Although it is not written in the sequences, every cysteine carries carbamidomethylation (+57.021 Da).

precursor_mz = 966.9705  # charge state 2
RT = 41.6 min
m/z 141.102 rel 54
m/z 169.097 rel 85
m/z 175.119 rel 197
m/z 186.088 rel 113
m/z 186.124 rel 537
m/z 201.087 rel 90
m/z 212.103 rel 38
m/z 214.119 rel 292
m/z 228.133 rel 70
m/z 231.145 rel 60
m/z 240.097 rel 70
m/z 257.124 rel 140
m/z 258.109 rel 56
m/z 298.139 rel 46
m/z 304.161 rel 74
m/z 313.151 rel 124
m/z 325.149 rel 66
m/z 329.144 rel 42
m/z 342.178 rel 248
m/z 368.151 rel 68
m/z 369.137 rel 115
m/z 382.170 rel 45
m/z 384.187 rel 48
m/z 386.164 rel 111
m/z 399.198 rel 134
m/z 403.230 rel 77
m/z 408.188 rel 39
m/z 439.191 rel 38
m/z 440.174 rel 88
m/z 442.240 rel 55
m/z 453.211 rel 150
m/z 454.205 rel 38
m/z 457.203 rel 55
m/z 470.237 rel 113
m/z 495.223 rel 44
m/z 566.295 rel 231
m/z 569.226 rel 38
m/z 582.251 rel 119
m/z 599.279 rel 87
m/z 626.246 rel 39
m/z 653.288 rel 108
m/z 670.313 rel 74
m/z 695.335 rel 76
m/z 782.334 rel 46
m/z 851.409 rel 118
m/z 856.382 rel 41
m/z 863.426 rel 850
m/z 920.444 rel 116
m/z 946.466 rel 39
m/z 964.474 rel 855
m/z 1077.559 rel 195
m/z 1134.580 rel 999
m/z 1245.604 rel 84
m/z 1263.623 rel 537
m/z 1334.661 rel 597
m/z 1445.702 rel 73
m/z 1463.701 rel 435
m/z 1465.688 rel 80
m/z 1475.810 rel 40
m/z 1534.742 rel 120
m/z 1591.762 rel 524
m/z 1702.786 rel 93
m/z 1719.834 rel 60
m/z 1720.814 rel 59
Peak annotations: [(141.102, "int PA-28"), (169.097, "int PA"), (175.119, "y1"), (186.088, "int QG"), (186.124, "a2"), (201.087, "int AE"), (214.119, "b2"), (228.133, "int VQ"), (240.097, "int GAE-18"), (257.124, "int QGA"), (258.109, "int GAE"), (298.139, "int PAE"), (304.161, "y2"), (325.149, "b3-17"), (329.144, "int GAEA"), (342.178, "b3"), (382.170, "b4-17"), (386.164, "int QGAE"), (399.198, "b4"), (403.230, "y3"), (442.240, "a5"), (453.211, "b5-17"), (470.237, "b5"), (566.295, "y4"), (582.251, "b6-17"), (599.279, "b6"), (653.288, "b7-17"), (670.313, "b7"), (695.335, "y5"), (782.334, "b8-17"), (851.409, "y16-18^2"), (856.382, "b9"), (863.426, "y7"), (946.466, "y8-18"), (964.474, "y8"), (1077.559, "y9"), (1134.580, "y10"), (1245.604, "y11-18"), (1263.623, "y11"), (1334.661, "y12"), (1445.702, "y13-18"), (1463.701, "y13"), (1534.742, "y14"), (1591.762, "y15"), (1702.786, "y16-17"), (1719.834, "y16")]
Best candidate: NVQGAEAEGITPAEYVER (prob. 0.99)
Elemental formula: C82H129N23O31 | Intensity explained: 89% | Source protein: methionine--tRNA ligase (metG, Q0RS10) | Residues: 55-72 | Order not fixed by the main ion series: N1-V2, P12-A13

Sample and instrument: Sample origin: Frankia alni ACN14a. The sample: strain: ACN14a. Protease: trypsin. Acquired on Q Exactive.